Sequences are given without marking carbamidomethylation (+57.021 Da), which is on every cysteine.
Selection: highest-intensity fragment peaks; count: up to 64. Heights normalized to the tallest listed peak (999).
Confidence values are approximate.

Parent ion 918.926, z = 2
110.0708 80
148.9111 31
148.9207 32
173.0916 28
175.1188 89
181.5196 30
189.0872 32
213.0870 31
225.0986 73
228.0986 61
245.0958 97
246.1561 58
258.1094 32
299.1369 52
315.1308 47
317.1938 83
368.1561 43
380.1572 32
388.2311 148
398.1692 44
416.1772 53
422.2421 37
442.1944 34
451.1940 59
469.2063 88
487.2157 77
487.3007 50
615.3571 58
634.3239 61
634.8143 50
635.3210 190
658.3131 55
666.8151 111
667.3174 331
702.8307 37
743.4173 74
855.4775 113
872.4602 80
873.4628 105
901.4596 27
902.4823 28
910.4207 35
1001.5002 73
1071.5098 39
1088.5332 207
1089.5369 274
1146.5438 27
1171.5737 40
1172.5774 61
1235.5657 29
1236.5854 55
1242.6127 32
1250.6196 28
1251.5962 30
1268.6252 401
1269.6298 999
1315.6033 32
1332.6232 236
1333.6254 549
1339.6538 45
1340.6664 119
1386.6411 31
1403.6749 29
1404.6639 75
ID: TSSGTAPM[+15.9949]SEEQQVAAAR
Reliability: 99%
Mods: oxidation on M8; Chemical formula: C72H121N23O31S; Calculated mass: 1835.8320 Da; Explained intensity: 39%; Cleavages seen: 13 of 17; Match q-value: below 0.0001; Measured neutral mass: 1835.837 Da; Residues whose order the peaks leave open: T1-S2, S3-A6
Ion assignments:
110.0708 80 ?
148.9111 31 ?
148.9207 32 ?
173.0916 28 ?
175.1188 89 y1
181.5196 30 ?
189.0872 32 b2
213.0870 31 ?
225.0986 73 ?
228.0986 61 ?
245.0958 97 ?
246.1561 58 y2
258.1094 32 b3-H2O
299.1369 52 ?
315.1308 47 b4-H2O
317.1938 83 y3
368.1561 43 ?
380.1572 32 ?
388.2311 148 y4
398.1692 44 ?
416.1772 53 b5-H2O
422.2421 37 ?
442.1944 34 ?
451.1940 59 ?
469.2063 88 ?
487.2157 77 b6-H2O
487.3007 50 y5
615.3571 58 y6
634.3239 61 ?
634.8143 50 y12-CH4SO++
635.3210 190 ?
658.3131 55 ?
666.8151 111 y12++
667.3174 331 ?
702.8307 37 ?
743.4173 74 y7
855.4775 113 ?
872.4602 80 y8
873.4628 105 ?
901.4596 27 ?
902.4823 28 ?
910.4207 35 ?
1001.5002 73 y9
1071.5098 39 y10-NH3
1088.5332 207 y10
1089.5369 274 y10 iso1
1146.5438 27 ?
1171.5737 40 y11-CH4SO
1172.5774 61 ?
1235.5657 29 y11
1236.5854 55 ?
1242.6127 32 ?
1250.6196 28 ?
1251.5962 30 ?
1268.6252 401 y12-CH4SO
1269.6298 999 ?
1315.6033 32 y12-NH3
1332.6232 236 y12
1333.6254 549 ?
1339.6538 45 y13-CH4SO
1340.6664 119 ?
1386.6411 31 y13-NH3
1403.6749 29 ?
1404.6639 75 ?

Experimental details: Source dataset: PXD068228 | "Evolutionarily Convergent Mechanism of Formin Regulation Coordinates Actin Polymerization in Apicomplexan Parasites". Species: Toxoplasma gondii ME49. Sample conditions: strain: ME49; extract: in-gel tryptic digest. Protease for the digest: trypsin. Instrument | Orbitrap Eclipse.